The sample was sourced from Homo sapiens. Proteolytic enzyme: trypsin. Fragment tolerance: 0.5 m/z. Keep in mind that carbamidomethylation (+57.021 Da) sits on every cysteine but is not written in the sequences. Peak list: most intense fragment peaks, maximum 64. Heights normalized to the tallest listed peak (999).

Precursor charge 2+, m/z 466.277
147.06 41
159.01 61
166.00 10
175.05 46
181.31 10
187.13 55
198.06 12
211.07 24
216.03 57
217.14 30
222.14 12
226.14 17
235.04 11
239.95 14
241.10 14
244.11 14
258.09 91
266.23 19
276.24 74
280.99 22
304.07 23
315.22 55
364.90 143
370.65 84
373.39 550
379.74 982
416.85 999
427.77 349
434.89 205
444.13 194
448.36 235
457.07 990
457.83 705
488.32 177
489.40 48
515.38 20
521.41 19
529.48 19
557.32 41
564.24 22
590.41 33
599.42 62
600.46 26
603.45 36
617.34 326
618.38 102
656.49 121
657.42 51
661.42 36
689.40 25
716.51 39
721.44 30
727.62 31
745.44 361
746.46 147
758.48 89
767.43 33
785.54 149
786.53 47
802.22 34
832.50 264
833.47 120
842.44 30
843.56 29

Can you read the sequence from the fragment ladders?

Precursor at m/z 466.277 and 2+, hence neutral mass 930.539 Da.

Reading from the C-terminal end, the y series starts at water plus a proton (19.018):
y1 147.06: +128.04 = K/Q
y2 276.24: +129.18 = E
y4 488.32: +212.08 = a gap consistent with D + P, or L/I + V
y5 617.34: +129.02 = E
y6 745.44: +128.10 = K/Q
y7 832.50: +87.06 = S
How far from the last y ion to MH+? 99.05 = V

The b-ion series, read from the N-terminus, with a start of 1.007 (one proton):
b ion 187.13: +186.12 = a gap consistent with W, or A + D, or E + G, or S + V
b ion 315.22: +128.09 = K/Q
b ion 444.13: +128.91 = E
b ion 557.32: +113.19 = L/I
b ion 656.49: +99.17 = V
b ion 785.54: +129.05 = E
The last b ion falls 128.00 short of MH+ minus water, which corresponds to K/Q

Answer: the peptide is VSKELVEK, with calculated mass 930.539 Da. The ladders do not distinguish L from I or K from Q.

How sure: confident
Assigned peaks: 147.06 is y(1), 187.13 is b(2), 258.09 is y(2)-H2O, 276.24 is y(2), 315.22 is b(3), 373.39 is y(6)²⁺, 416.85 is y(7)²⁺, 444.13 is b(4), 457.07 is parent-H2O²⁺, 488.32 is y(4), 489.40 is y(4) iso1, 557.32 is b(5), 599.42 is y(5)-H2O, 600.46 is y(5)-H2O iso1, 617.34 is y(5), 618.38 is y(5) iso1, 656.49 is b(6), 657.42 is b(6) iso1, 745.44 is y(6), 746.46 is y(6) iso1, 767.43 is b(7)-H2O, 785.54 is b(7), 786.53 is b(7) iso1, 832.50 is y(7), 833.47 is y(7) iso1